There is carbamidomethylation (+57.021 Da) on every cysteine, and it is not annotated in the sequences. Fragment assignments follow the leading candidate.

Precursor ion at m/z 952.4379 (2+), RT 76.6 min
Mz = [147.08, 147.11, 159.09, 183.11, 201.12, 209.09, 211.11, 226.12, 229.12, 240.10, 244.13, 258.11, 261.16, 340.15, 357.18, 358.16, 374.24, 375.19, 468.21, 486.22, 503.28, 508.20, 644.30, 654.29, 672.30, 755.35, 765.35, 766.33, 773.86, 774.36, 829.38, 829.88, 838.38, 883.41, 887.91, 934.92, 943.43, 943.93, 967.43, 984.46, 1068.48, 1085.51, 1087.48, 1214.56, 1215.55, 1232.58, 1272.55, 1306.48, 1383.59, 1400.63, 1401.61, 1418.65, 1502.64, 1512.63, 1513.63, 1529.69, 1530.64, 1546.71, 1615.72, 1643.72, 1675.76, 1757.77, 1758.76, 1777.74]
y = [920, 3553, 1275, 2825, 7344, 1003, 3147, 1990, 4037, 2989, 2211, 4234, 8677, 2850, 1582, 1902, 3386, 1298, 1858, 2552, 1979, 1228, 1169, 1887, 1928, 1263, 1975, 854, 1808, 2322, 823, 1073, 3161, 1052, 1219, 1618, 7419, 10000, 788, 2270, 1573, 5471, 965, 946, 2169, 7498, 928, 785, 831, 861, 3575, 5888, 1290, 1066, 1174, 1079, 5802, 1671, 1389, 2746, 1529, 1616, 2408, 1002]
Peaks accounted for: -
Match: not identified
Observed mass: 1902.861 Da

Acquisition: The biological material was derived from Homo sapiens. Proteins were subjected to digestion with trypsin. Measured on Q Exactive (HCD).